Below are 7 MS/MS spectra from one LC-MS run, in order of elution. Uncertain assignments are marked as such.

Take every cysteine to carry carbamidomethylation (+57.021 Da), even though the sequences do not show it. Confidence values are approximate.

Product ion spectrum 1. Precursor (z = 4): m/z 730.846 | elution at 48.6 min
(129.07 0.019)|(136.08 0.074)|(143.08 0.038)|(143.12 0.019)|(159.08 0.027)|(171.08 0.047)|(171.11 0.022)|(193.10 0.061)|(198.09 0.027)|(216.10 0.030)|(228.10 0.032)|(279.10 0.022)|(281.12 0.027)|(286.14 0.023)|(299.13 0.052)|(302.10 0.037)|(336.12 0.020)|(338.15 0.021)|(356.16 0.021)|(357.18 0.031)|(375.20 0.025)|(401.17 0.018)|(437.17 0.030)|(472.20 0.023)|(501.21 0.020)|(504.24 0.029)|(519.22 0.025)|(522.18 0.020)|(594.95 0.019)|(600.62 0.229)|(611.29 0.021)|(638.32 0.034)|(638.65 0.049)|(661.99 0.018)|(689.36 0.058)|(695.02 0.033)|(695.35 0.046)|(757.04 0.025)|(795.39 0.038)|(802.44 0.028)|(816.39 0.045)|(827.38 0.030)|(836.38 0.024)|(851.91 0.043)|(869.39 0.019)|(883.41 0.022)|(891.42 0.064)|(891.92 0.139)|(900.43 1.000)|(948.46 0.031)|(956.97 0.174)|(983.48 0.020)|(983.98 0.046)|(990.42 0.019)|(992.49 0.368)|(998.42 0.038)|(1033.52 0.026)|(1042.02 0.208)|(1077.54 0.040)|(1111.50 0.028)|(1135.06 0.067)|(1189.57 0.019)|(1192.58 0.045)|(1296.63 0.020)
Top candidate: GASTGYDN(deam)AVALPAGGRGDEEELGKENNK
Confidence in the match: 98%
Share of listed intensity explained: 87%
Peaks accounted for: y3 +NNK = 375.20; y4 +E = 504.24; y6 +GK = 689.36; y7 +L = 802.44; y10 +EEE = 1189.57; y15^2+ = 816.39; y16^2+ +A = 851.91; y17^2+ +P = 900.43; y17^3+ = 600.62; y18^2+ +L = 956.97; y18^3+ = 638.32; y19^2+ +A = 992.49; y19^3+ = 661.99; y20^2+ +V = 1042.02; y20^3+ = 695.02; y21^2+ +A = 1077.54; y22^2+ +N(deam) = 1135.06; y22^3+ = 757.04; y23^2+ +D = 1192.58; y23^3+ = 795.39; b2 +GA = 129.07; b3 +S = 216.10; y17-H2O^2+ = 891.42; y17-NH3^2+ = 891.92; y18-NH3^2+ = 948.46; y19-H2O^2+ = 983.48; y19-NH3^2+ = 983.98; y20-NH3^2+ = 1033.52; b3-H2O = 198.09; b4-H2O = 299.13; b5-H2O = 356.16; b6-H2O = 519.22; b11-H2O = 990.42; int(AV-CO) = 143.12; int(AS) = 159.08; int(AV) = 171.11; int(YD) = 279.10; int(N(deam)AV) = 286.14; int(DN(deam)A) = 302.10; int(GYD) = 336.12; int(N(deam)AVA) = 357.18; int(DN(deam)AV) = 401.17; int(TGYD) = 437.17; Imm-Y = 136.08; y18^3+ 13C = 638.65; y20^3+ 13C = 695.35

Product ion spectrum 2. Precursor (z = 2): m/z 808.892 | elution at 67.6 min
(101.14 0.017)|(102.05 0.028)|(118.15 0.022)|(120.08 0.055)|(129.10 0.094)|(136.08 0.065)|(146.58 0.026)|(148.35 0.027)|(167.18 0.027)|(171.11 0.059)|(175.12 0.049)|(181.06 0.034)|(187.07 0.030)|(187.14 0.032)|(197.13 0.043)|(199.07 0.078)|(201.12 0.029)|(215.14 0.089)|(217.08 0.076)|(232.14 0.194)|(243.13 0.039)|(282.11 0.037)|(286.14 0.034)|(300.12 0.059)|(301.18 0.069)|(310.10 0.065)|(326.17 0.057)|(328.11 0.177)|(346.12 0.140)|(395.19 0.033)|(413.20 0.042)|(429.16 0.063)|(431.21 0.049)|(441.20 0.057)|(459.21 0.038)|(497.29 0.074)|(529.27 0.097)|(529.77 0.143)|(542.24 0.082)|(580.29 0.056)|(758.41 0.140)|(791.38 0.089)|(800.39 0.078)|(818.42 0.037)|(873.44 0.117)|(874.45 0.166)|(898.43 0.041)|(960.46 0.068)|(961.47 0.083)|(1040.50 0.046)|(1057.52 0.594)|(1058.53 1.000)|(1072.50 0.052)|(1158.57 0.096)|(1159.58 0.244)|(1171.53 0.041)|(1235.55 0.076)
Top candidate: ESELTPSN(deam)ANILDGR
Confidence in the match: 98%
Share of listed intensity explained: 40%
Source protein: peptidylprolyl isomerase (KIW84_011487, A0A9D5BF26)
Peaks accounted for: y1 +R = 175.12; y2 +G = 232.14; y7 = 758.41; y8 +N(deam) = 873.44; y10 +PS = 1057.52; y10^2+ = 529.27; y11 +T = 1158.57; b2 +ES = 217.08; b3 +E = 346.12; b4 +L = 459.21; y10-NH3 = 1040.50; b2-H2O = 199.07; b3-H2O = 328.11; b4-H2O = 441.20; b5-H2O = 542.24; a1 = 102.05; a4 = 431.21; int(PSN(deam)-H2O) = 282.11; int(TPS) = 286.14; int(PSN(deam)) = 300.12

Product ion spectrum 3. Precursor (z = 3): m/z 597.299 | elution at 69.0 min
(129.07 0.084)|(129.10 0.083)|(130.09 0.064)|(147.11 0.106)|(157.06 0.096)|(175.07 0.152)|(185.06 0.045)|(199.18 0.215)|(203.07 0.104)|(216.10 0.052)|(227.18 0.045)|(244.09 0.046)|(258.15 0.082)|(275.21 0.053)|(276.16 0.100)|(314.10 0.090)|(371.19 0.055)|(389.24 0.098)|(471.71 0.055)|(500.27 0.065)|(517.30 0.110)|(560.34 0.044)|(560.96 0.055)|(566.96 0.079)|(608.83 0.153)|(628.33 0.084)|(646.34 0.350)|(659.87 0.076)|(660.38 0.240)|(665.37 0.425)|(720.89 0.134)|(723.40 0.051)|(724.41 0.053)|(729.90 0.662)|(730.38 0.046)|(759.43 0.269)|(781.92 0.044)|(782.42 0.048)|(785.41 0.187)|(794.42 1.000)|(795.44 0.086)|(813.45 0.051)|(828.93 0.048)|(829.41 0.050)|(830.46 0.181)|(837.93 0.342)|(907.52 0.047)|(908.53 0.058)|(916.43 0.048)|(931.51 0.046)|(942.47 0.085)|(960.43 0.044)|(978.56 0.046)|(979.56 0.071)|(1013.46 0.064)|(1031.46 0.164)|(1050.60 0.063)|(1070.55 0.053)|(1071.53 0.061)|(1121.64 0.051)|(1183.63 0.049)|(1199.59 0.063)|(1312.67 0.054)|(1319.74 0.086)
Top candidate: N(deam)SEELRETAIEQLEK
Confidence in the match: 99%
Share of listed intensity explained: 70%
Peaks accounted for: y1 +K = 147.11; y2 +E = 276.16; y3 +L = 389.24; y4 +Q = 517.30; y5 +E = 646.34; y6 +I = 759.43; y7 +A = 830.46; y8 +T = 931.51; y10^2+ +RE = 608.83; y11^2+ +L = 665.37; y12^2+ +E = 729.90; y13^2+ +E = 794.42; y14^2+ +S = 837.93; b2 +N(deam)S = 203.07; b8 = 960.43; b9 +A = 1031.46; y1-H2O = 129.10; y1-NH3 = 130.09; y2-H2O = 258.15; y4-NH3 = 500.27; y5-H2O = 628.33; y12-H2O^2+ = 720.89; y13-H2O^2+ = 785.41; y14-H2O^2+ = 828.93; b2-H2O = 185.06; b3-H2O = 314.10; b8-H2O^2+ = 471.71; b9-H2O = 1013.46; a2 = 175.07; int(IEQ) = 371.19

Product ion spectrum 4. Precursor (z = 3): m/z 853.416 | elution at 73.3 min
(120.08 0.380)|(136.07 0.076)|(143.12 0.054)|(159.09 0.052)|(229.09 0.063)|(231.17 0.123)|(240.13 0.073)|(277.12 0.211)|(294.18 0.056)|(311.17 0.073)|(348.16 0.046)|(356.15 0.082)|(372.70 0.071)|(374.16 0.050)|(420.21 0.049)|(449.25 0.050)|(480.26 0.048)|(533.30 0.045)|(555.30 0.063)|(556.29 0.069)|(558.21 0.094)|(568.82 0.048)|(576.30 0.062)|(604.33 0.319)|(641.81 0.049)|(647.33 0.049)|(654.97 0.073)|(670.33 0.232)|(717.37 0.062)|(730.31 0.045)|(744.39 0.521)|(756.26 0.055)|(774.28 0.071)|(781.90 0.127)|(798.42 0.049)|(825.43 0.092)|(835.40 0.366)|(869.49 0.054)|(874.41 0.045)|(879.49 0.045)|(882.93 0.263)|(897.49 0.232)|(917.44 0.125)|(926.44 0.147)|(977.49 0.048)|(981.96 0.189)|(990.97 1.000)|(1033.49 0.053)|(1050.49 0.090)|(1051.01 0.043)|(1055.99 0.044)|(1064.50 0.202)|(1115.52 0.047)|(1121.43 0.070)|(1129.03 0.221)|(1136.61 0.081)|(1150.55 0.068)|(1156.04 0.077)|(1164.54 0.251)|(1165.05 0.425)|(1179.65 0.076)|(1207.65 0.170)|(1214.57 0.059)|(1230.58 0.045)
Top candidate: LRGNNN(deam)KVPAAAPEESDSEFEAVI
Confidence in the match: 40%
Other possibilities: LRGNN(deam)NKVPAAAPEESDSEFEAVI - 30%; LRGN(deam)NNKVPAAAPEESDSEFEAVI - 25%
The doubt is over which residue is modified.
Source protein: Uncharacterized protein (KIW84_040770, A0A9D5AKI6)
Peaks accounted for, assuming the first: y2 +VI = 231.17; b5 = 555.30; b6 +N(deam) = 670.33; b7 +K = 798.42; b8 +V = 897.49; b8^2+ = 449.25; b10^2+ +PA = 533.30; b11 +A = 1136.61; b11^2+ = 568.82; b12 +A = 1207.65; b12^2+ = 604.33; b14^2+ +PE = 717.37; b15^2+ +E = 781.90; b16^2+ +S = 825.43; b17^2+ +D = 882.93; b18^2+ +S = 926.44; b19^2+ +E = 990.97; b20^2+ +F = 1064.50; b21^2+ +E = 1129.03; b22^2+ +A = 1164.54; y20-H2O^2+ = 1050.49; y23-NH3^2+ = 1214.57; b17-NH3^2+ = 874.41; b18-H2O^2+ = 917.44; b19-H2O^2+ = 981.96; b20-NH3^2+ = 1055.99; b22-NH3^2+ = 1156.04; int(NN) = 229.09; int(PAA) = 240.13; int(EF) = 277.12; int(PAAA) = 311.17; int(FEA) = 348.16; int(PEE) = 356.15; int(PEESD) = 558.21; Imm-F = 120.08; b22^2+ 13C = 1165.05

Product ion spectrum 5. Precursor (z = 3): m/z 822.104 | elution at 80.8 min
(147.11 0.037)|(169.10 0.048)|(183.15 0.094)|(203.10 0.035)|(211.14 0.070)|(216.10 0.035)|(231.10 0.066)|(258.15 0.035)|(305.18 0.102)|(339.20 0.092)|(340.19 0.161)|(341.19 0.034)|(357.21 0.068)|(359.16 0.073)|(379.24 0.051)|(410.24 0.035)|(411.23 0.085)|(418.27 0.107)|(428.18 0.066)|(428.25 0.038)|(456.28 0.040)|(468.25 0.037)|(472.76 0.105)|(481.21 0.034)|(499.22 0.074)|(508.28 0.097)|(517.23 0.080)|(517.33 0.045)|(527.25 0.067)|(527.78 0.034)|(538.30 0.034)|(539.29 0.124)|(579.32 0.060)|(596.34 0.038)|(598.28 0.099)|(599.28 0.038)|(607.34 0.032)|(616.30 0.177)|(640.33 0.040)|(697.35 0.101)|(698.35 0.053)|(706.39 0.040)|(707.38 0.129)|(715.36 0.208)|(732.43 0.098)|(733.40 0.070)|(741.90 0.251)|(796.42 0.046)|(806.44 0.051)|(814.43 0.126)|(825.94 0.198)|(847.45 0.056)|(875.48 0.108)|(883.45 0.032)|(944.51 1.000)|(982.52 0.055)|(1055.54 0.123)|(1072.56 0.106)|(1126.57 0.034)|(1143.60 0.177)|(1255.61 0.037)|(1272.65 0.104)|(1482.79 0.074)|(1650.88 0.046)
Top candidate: TEQSAVVVPAPLQ(deam)AQPDSQVLSAK
Confidence in the match: 99%
Share of listed intensity explained: 87%
Source protein: Uncharacterized protein (KIW84_064789, A0A9D4WFA7)
Peaks accounted for: y1 +K = 147.11; y3 +SA = 305.18; y4 +L = 418.27; y5 +V = 517.33; y7 +SQ = 732.43; y8 +D = 847.45; y9 +P = 944.51; y9^2+ = 472.76; y10 +Q = 1072.56; y11 +A = 1143.60; y12 +Q(deam) = 1272.65; y14 +PL = 1482.79; y14^2+ = 741.90; y16 +PA = 1650.88; y16^2+ = 825.94; y17^2+ +V = 875.48; b2 +TE = 231.10; b3 +Q = 359.16; b5 +SA = 517.23; b6 +V = 616.30; b7 +V = 715.36; b8 +V = 814.43; b10 +PA = 982.52; y10-NH3 = 1055.54; y10-H2O^2+ = 527.78; y11-NH3 = 1126.57; y12-NH3 = 1255.61; b4-H2O = 428.18; b5-H2O = 499.22; b6-H2O = 598.28; b7-H2O = 697.35; b8-H2O = 796.42; a2 = 203.10; int(PA) = 169.10; int(PL-CO) = 183.15; int(PL) = 211.14; int(QS) = 216.10; int(SAV) = 258.15; int(PLQ(deam)) = 340.19; int(SAVV) = 357.21; int(PAPL) = 379.24; int(APLQ(deam)) = 411.23; int(SQVL) = 428.25; int(PAPLQ(deam)) = 508.28; int(PDSQV) = 527.25; int(PLQ(deam)AQ) = 539.29; int(PAPLQ(deam)A) = 579.32; int(PDSQVL) = 640.33

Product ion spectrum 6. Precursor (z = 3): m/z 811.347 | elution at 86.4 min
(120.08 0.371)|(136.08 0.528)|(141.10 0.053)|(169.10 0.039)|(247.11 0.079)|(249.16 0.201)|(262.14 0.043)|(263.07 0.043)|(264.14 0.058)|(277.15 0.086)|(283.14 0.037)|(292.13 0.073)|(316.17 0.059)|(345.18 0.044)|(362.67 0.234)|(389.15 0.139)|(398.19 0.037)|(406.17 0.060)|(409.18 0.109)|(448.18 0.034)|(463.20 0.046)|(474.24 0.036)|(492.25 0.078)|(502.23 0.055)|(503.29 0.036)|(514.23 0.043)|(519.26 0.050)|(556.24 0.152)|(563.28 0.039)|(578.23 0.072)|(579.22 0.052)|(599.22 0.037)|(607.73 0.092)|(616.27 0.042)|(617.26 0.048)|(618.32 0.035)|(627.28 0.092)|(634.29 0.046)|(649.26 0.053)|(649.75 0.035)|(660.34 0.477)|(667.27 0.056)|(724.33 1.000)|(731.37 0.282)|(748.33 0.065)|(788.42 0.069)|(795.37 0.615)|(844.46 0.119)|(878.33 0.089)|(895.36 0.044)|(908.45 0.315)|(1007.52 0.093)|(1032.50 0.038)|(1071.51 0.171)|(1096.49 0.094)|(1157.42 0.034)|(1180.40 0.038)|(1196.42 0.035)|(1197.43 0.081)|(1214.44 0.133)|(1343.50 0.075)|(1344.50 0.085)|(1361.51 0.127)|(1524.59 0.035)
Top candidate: QYNLDNMM(diox)DGFYIAPAFM(ox)DK
Confidence in the match: 50%
Other possibilities: QYNLDNM(diox)MDGFYIAPAFM(ox)DK - 40%
The doubt is over which residue is modified.
Source protein: Ribulose bisphosphate carboxylase/oxygenase activase, chloroplastic (KIW84_021309, A0A9D4Y8Q1)
Peaks accounted for, assuming the first: y2 +DK = 262.14; y3 +M(ox) = 409.18; y4 +F = 556.24; y5 +A = 627.28; y6 +P = 724.33; y6^2+ = 362.67; y7 +A = 795.37; y7^2+ = 398.19; y8 +I = 908.45; y9 +Y = 1071.51; b2 +QY = 292.13; b3 +N = 406.17; b4 +L = 519.26; b5 +D = 634.29; b6 +N = 748.33; b9 +MM(diox)D = 1157.42; b10 +G = 1214.44; b11 +F = 1361.51; b12 +Y = 1524.59; y3-CH4SO = 345.18; y4-CH4SO = 492.25; y5-CH4SO = 563.28; y6-CH4SO = 660.34; y7-CH4SO = 731.37; y8-CH4SO = 844.46; y9-CH4SO = 1007.52; b3-NH3 = 389.15; b4-NH3 = 502.23; b5-H2O = 616.27; b5-NH3 = 617.26; b10-H2O = 1196.42; b10-NH3 = 1197.43; b11-H2O = 1343.50; b11-NH3 = 1344.50; a2 = 264.14; int(AP-CO) = 141.10; int(AP) = 169.10; int(YI-CO) = 249.16; int(M(ox)D) = 263.07; int(YI) = 277.15; int(PAF) = 316.17; int(PAFM(ox)) = 463.20; int(PAFM(ox)D) = 578.23; Imm-F = 120.08; Imm-Y = 136.08

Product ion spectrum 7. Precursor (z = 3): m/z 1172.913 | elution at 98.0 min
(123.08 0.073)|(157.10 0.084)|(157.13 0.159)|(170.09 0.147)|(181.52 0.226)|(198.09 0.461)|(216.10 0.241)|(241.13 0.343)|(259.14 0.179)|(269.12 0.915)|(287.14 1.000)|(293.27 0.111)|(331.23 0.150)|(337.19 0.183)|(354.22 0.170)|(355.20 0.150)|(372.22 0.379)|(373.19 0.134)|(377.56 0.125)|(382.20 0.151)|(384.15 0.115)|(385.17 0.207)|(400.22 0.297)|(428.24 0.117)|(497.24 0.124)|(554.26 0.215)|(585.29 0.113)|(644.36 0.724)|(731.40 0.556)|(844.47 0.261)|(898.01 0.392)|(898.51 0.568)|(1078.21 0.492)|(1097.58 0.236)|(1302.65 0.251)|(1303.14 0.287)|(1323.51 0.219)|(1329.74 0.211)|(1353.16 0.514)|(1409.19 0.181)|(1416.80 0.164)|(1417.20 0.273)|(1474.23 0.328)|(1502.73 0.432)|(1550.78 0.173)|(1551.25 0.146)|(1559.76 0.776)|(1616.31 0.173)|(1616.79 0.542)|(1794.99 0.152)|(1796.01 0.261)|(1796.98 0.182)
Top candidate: GGTAIN(deam)GLQTCSYCTHPPLASPFQILSPSEAIK
Confidence in the match: 15%
Other possibilities: GGTAINGLQTCSYCTHPPLASPFQILSPSEAIK as its M+1 isotope - 15%; GGTAINGLQ(deam)TCSYCTHPPLASPFQILSPSEAIK - 15%
Peaks accounted for, assuming the first: y3 +AIK = 331.23; y6 +PSE = 644.36; y7 +S = 731.40; y8 +L = 844.47; y12 = 1329.74; y13 +S = 1416.80; y17 = 1794.99; y17^2+ = 898.01; b3 +GGT = 216.10; b4 +A = 287.14; b5 +I = 400.22; b3-H2O = 198.09; b4-H2O = 269.12; b5-H2O = 382.20; b6-H2O = 497.24; b7-H2O = 554.26; a4 = 259.14; a5 = 372.22; int(PFQ) = 373.19; int(PSEA) = 385.17; y17^2+ 13C = 898.51; y17 13C = 1796.01

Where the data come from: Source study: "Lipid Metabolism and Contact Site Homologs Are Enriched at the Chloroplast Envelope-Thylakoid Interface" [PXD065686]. The sample was taken from Lathyrus oleraceus. Pea chloroplasts were lysed, and membranes were separated on discontinuous then continuous sucrose gradients. Fractions were TCA-precipitated, gel-loaded and digested in-gel with trypsin. Peptides were run by nano-LC-MS/MS on a CSH C18 column with an Orbitrap Eclipse and searched with Mascot. The proteins were cleaved with trypsin. Measurements were performed with Orbitrap Eclipse as the instrument.